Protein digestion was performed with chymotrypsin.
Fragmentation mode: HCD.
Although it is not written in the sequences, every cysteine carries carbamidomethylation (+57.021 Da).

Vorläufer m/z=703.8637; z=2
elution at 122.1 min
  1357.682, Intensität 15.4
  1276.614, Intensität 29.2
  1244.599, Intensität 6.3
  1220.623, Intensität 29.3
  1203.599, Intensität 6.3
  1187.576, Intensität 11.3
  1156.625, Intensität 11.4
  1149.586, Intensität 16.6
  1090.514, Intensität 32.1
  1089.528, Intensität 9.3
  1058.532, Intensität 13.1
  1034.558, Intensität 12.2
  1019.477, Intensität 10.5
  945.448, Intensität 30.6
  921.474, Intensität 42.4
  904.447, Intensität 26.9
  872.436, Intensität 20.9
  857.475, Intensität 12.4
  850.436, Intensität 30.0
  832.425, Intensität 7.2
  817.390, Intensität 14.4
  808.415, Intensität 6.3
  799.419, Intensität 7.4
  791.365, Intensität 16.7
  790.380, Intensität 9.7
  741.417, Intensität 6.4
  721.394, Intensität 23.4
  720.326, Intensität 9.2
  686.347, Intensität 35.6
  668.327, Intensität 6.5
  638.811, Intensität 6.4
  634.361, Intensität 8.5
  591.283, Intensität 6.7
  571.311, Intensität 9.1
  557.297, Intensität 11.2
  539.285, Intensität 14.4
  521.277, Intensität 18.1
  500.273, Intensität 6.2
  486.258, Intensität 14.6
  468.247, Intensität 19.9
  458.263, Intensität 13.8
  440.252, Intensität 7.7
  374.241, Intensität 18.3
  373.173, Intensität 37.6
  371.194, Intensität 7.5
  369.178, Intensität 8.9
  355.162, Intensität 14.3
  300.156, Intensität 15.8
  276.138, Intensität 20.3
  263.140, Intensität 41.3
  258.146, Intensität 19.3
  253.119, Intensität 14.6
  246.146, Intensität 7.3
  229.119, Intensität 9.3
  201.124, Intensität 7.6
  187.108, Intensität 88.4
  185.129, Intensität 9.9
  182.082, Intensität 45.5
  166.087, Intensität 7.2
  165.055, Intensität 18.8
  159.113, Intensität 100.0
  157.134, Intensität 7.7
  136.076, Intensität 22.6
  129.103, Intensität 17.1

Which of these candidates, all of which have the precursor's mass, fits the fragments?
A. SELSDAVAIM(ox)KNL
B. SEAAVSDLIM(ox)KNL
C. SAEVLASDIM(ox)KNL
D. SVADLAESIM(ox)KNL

D
The number of matched b and y ions is 5 for A, 4 for B, 6 for C and 15 for D.

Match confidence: 0.99
Fragment matches: 157.134 -> internal LA-CO; 159.113 -> a2; 185.129 -> internal LA; 187.108 -> b2; 201.124 -> internal SI; 229.119 -> y2-NH3; 246.146 -> y2; 258.146 -> b3; 276.138 -> internal M(ox)K; 300.156 -> internal ADL; 355.162 -> b4-H2O; 371.194 -> internal ADLA; 373.173 -> b4; 374.241 -> y3; 458.263 -> a5; 468.247 -> b5-H2O; 486.258 -> b5; 521.277 -> y4; 539.285 -> b6-H2O; 557.297 -> b6; 634.361 -> y5; 668.327 -> b7-H2O; 721.394 -> y6; 832.425 -> y7-H2O; 850.436 -> y7; 857.475 -> y8-CH4SO; 904.447 -> y8-NH3; 921.474 -> y8; 1034.558 -> y9; 1149.586 -> y10; 1156.625 -> y11-CH4SO; 1203.599 -> y11-NH3; 1220.623 -> y11